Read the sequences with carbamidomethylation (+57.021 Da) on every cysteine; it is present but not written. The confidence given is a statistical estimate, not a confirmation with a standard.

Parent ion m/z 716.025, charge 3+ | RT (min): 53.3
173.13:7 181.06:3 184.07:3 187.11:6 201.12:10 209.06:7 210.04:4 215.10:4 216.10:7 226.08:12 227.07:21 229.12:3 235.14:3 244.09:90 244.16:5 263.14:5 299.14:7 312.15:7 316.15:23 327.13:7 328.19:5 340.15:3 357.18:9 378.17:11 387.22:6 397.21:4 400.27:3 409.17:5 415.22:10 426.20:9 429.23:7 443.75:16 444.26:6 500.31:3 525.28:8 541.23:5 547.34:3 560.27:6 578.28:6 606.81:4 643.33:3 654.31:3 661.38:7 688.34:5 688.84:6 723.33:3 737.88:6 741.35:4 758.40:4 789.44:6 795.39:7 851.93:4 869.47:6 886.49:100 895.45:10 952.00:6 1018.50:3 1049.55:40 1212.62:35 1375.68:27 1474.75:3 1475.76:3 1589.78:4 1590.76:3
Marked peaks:
mz,ion
173.13,LS-CO internal
187.11,DV-CO internal
201.12,LS internal
215.10,DV internal
216.10,a2
226.08,b2-H2O
227.07,b2-NH3
229.12,LD internal
235.14,VY-CO internal
244.09,b2
244.16,y2
263.14,VY internal
299.14,YY-CO internal
316.15,SLD internal
327.13,YY internal
328.19,LDV internal
340.15,b3-NH3
357.18,b3
378.17,DVY internal
400.27,y3
415.22,SLDV internal
426.20,b4-H2O
429.23,LSLD internal
443.75,y7²⁺
444.26,y7²⁺ isotope
525.28,y8²⁺
541.23,DVYY internal
547.34,y4
606.81,y9²⁺
643.33,PQNFR internal
654.31,b6-H2O
661.38,y5
688.34,y10²⁺
688.84,y10²⁺ isotope
737.88,y11²⁺
789.44,y6
795.39,y12²⁺
851.93,y13²⁺
869.47,y7-NH3
886.49,y7
895.45,y14²⁺
952.00,y15²⁺
1049.55,y8
1212.62,y9
1375.68,y10
1474.75,y11
1475.76,y11 isotope
1589.78,y12
Match: DQLSLDVYYYPQNFRPK
Confidence: high
Could also be: none found
Elemental formula: C100H144N24O29; Bond coverage: 14 of 16; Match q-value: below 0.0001; Source protein: MipA/OmpV family protein (GPY51_02305, A0A6L9JMX4); Measured neutral mass: 2145.053 Da; Order not shown by the fragments: D1-Q2, P16-K17

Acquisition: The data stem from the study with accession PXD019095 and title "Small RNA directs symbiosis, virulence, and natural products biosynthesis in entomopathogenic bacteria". Sample source (organism): Photorhabdus laumondii. Protease: trypsin. The experiment used Q Exactive as its mass spectrometer.